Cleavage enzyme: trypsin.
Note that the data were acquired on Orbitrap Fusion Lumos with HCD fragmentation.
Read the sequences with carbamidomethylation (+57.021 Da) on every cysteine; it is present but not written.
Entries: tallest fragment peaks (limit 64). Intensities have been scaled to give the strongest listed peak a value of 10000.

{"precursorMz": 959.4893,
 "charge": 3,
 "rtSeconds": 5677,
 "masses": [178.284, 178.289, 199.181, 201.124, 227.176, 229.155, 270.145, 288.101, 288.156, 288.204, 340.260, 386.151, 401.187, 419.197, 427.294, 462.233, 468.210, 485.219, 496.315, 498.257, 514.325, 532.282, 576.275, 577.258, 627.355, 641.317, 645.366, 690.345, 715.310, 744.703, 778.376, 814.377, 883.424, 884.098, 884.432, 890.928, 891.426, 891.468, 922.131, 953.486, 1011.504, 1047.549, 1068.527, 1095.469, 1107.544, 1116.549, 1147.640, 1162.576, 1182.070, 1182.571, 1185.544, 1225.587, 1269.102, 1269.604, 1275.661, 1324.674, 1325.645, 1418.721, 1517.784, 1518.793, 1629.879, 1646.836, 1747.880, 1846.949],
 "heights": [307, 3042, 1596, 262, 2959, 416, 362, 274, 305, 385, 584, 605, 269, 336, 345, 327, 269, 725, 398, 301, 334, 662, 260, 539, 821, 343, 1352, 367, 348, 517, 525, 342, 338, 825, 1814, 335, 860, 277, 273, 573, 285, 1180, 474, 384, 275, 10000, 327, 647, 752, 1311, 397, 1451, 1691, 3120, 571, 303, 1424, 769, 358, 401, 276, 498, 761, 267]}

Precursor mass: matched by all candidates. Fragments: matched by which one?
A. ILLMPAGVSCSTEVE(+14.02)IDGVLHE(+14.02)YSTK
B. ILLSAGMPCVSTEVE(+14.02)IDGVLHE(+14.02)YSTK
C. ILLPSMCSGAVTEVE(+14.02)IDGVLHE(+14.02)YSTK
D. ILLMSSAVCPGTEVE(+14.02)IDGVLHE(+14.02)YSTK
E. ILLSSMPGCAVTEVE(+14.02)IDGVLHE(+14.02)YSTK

(E)
The b and y ions that match come to 15 for A, 17 for B, 16 for C, 17 for D and 22 for E.

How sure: 90%
Matched peaks:
1116.549 y20^2+
1269.604 y23^2+ 13C
227.176 b2
884.432 y24^3+ 13C
1269.102 y23^2+
199.181 a2
1225.587 y22^2+
1325.645 y24^2+
645.366 b6
1182.571 y21^2+ 13C
1047.549 y9
884.098 y24^3+
627.355 b6-H2O
1418.721 y12
1747.880 y15
1182.070 y21^2+
485.219 int(PGCAV)
1162.576 y10
386.151 int(PGCA)
340.260 b3
953.486 p-H2O^3+
1275.661 y11
778.376 y6
1646.836 y14
1518.793 y13 13C
496.315 b5-H2O
270.145 int(LSS-H2O)
1517.784 y13
427.294 b4
641.317 y5
419.197 int(LSSM)
514.325 b5
288.156 int(LSS)
498.257 y4
891.468 y7
1107.544 y20-H2O^2+
1846.949 y16
201.124 int(LS)